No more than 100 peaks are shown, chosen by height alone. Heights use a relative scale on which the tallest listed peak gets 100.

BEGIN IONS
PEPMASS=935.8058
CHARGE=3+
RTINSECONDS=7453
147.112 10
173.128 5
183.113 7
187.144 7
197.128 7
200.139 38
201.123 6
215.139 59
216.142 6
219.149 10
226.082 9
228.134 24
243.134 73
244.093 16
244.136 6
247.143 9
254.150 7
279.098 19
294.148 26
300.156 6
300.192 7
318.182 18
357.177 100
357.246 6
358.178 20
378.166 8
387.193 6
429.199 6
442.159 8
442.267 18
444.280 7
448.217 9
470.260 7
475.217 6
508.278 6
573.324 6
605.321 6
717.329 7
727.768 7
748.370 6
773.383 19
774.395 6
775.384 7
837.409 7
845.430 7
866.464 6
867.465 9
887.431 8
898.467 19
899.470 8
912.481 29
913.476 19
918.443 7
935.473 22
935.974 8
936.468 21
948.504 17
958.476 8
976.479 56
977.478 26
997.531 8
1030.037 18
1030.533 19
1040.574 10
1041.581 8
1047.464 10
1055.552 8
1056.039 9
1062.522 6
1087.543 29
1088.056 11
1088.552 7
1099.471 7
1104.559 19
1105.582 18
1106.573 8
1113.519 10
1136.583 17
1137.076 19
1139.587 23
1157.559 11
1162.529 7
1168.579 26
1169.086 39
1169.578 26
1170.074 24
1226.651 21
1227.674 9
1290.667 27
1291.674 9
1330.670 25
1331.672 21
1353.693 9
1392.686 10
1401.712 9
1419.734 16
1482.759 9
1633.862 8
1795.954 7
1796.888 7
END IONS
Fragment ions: 147.11 = y1 +K, 294.15 = y2 +M[Oxidation], 508.28 = y4 +TI, 976.48 = y8, 1104.56 = y9 +K, 1290.67 = y11 +SV, 1795.95 = y15, 898.47 = y15^2+, 1168.58 = y19^2+, 243.13 = b2 +IE, 357.18 = b3 +N, 470.26 = b4 +L, 444.28 = y4-CH4SO, 573.32 = y5-CH4SO, 912.48 = y8-CH4SO, 958.48 = y8-H2O, 1040.57 = y9-CH4SO, 1087.54 = y9-NH3, 1401.71 = y12-NH3, 866.46 = y15-CH4SO^2+, 1136.58 = y19-CH4SO^2+, 215.14 = a2, 442.27 = a4, 378.17 = internal-DYV, 442.16 = internal-YDY, 216.14 = a2 isotope, 244.14 = b2 isotope, 358.18 = b3 isotope, 977.48 = y8 isotope, 1041.58 = y9-CH4SO isotope, 1088.55 = y9-NH3 isotope, 1137.08 = y19-CH4SO^2+ isotope, 1169.09 = y19^2+ isotope, 1169.58 = y19^2+ 2nd isotope, 1170.07 = y19^2+ 3rd isotope, 1291.67 = y11 isotope
Top candidate: IENLYDYVYTLQSVKPNQETIM[Oxidation]K
How sure: confident, 99%
Modifications: oxidation on M22
Calculated mass: 2804.3942 Da
Intensity explained: 52%
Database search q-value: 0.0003
Protein's organism: Bdellovibrio bacteriovorus
Neutral mass: 2804.396 Da
Order not shown by the fragments: I1-E2, Y5-V8, Y9-Q12, S13-V14, P16-E19, T20-I21

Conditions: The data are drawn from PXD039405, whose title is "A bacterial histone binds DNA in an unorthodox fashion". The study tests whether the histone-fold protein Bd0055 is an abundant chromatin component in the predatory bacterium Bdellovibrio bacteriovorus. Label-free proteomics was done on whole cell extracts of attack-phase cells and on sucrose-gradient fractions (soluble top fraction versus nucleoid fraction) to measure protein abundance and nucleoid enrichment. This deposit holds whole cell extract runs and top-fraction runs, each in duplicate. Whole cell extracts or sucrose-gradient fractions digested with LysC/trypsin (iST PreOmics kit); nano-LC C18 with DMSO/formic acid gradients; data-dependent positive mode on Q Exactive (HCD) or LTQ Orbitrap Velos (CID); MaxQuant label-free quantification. Sample details: organism: Bdellovibrio bacteriovorus; material: cells; extract: whole cell extract; method: Q Exactive, HCD, 120 min gradient. Digestion protease: trypsin. The fragments were produced by HCD.